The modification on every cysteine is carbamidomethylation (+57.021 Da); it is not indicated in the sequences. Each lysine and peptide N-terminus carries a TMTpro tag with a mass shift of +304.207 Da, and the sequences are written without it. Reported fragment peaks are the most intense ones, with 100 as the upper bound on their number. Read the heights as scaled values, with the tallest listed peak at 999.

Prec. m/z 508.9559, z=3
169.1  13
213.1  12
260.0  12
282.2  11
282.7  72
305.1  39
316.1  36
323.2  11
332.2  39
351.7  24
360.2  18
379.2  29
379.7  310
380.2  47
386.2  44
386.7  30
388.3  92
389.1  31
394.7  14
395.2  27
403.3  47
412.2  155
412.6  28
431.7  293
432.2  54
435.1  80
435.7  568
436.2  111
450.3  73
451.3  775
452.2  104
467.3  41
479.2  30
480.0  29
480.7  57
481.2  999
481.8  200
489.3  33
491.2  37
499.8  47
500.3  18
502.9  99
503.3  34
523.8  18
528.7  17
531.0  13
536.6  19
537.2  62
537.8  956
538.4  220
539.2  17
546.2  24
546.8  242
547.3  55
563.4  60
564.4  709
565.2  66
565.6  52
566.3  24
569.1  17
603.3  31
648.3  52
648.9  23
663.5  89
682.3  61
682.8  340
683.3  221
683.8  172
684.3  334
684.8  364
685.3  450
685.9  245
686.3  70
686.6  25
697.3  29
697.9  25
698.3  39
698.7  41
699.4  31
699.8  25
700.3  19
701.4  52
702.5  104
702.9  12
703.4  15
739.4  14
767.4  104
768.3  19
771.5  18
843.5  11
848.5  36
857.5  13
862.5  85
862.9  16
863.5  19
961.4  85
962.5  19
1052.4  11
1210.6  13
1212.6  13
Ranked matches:
* EWAGLVGGLYR (confidence 35%)
Explained peaks:
- 431.7: b5++
- 451.3: y3
- 452.2: y3 isotope
- 481.2: b6++
- 502.9: parent-H2O+++
- 537.8: b8++
- 546.8: y10++
- 663.5: a3

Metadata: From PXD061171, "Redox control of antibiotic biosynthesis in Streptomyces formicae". The sample is from Streptomyces formicae. Digested with trypsin. Instrument: Orbitrap Eclipse; fragmentation: CID. The fragment scans are low resolution (about ±0.5 m/z).